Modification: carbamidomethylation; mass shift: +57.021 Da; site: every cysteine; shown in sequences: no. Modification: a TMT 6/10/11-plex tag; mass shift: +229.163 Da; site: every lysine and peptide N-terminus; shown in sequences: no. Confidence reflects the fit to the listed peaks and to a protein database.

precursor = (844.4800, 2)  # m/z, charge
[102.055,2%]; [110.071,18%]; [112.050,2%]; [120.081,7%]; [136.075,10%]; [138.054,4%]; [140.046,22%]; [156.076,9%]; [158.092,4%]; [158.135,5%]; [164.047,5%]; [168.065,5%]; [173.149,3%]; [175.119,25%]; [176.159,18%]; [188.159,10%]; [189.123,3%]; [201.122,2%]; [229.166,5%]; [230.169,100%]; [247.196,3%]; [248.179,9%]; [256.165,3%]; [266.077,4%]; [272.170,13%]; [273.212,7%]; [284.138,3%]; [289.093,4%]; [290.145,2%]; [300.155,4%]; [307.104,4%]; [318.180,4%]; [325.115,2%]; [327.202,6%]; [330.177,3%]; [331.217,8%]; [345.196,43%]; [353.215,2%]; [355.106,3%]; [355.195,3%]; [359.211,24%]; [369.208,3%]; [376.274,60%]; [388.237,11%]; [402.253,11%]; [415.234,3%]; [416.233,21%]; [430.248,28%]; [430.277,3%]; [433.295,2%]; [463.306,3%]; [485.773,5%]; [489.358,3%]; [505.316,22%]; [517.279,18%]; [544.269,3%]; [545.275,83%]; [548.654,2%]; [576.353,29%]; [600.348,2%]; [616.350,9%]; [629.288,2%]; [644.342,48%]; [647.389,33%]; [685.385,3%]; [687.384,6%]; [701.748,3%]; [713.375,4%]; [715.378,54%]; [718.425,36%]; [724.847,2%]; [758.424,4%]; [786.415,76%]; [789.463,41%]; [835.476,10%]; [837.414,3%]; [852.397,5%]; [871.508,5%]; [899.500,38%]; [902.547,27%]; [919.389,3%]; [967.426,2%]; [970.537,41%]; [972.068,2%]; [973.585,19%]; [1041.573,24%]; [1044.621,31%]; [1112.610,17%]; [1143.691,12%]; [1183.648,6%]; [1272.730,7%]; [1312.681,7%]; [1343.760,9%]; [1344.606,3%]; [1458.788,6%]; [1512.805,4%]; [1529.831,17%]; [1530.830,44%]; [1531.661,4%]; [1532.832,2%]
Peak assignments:
376.274  y1
505.316  y2
576.353  y3
647.389  y4
718.425  y5
789.463  y6
902.547  y7
973.585  y8
1044.621  y9
1143.691  y10
1272.730  y11
1343.760  y12
345.196  b1
416.233  b2
545.275  b3
644.342  b4
715.378  b5
786.415  b6
899.500  b7
970.537  b8
1041.573  b9
1112.610  b10
1183.648  b11
1312.681  b12
388.237  a2
517.279  a3
616.350  a4
687.384  a5
758.424  a6
871.508  a7
835.476  p-H2O(2+)
256.165  internal AAL
300.155  internal AEV
327.202  internal AALA
102.055  imm(E)
230.169  whole tag
ID: DAEVAALAAAAEK (prob. 0.90)
Modified residues: only the fixed ones
Calculated monoisotopic mass: 1686.9558 Da
Precursor mass error: -6.1 ppm
Bonds covered: 12 of 12
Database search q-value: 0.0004

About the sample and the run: Species: Nematostella vectensis. Protease: trypsin. Measurements were performed with Q Exactive as the instrument.